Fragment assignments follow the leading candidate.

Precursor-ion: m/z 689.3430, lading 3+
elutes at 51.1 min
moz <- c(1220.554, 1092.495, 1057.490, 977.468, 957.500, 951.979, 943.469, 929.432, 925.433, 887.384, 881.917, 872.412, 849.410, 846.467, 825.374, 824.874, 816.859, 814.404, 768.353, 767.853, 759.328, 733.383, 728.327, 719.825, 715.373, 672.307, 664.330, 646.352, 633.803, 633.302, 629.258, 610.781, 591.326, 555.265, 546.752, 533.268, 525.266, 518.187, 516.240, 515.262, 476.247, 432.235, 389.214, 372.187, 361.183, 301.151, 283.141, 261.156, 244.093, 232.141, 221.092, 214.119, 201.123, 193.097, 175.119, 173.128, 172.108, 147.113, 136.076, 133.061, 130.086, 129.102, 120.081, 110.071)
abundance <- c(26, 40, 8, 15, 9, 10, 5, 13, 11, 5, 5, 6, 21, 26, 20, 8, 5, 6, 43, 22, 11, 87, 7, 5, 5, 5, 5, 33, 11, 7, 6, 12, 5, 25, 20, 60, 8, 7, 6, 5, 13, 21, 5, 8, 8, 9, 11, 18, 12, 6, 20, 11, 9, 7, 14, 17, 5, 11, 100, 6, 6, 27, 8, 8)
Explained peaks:
| m/z | ion |
|---|---|
| 136.076 | Imm-Y |
| 733.383 | y7 |
| 533.268 | y5 |
| 1092.495 | b9 |
| 646.352 | y6 |
| 129.102 | y1-H2O |
| 1220.554 | b10 |
| 846.467 | y8 |
| 849.410 | b7 |
| 546.752 | b9^2 |
| 221.092 | b2 |
| 261.156 | y2 |
| 173.128 | int LS-CO |
| 977.468 | b8 |
| 476.247 | y4 |
| 244.093 | int QD |
| 610.781 | b10^2 |
| 147.113 | y1 |
| 951.979 | y17^2 |
| 201.123 | int LS |
| 957.500 | y9-NH3 |
| 372.187 | y3-NH3 |
| 193.097 | a2 |
| 130.086 | y1-NH3 |
| 516.240 | y5-NH3 |
| 715.373 | y7-H2O |
| 943.469 | y17-NH3^2 |
| 389.214 | y3 |
| 591.326 | b5 |
| 515.262 | y5-H2O |
Leading candidate: YGLTREEQDQLSLGSQNK [0.99]
Modifications: none; Formula: C86H140N26O33; Calculated mass: 2065.0076 Da; Mass error: -0.2 ppm; Matched intensity: 64%; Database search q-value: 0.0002; Observed mass: 2065.007 Da; Residues the ladder does not order: L3-R5

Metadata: The digestion used trypsin. Which instrument and fragmentation? Orbitrap Exploris 480 and HCD.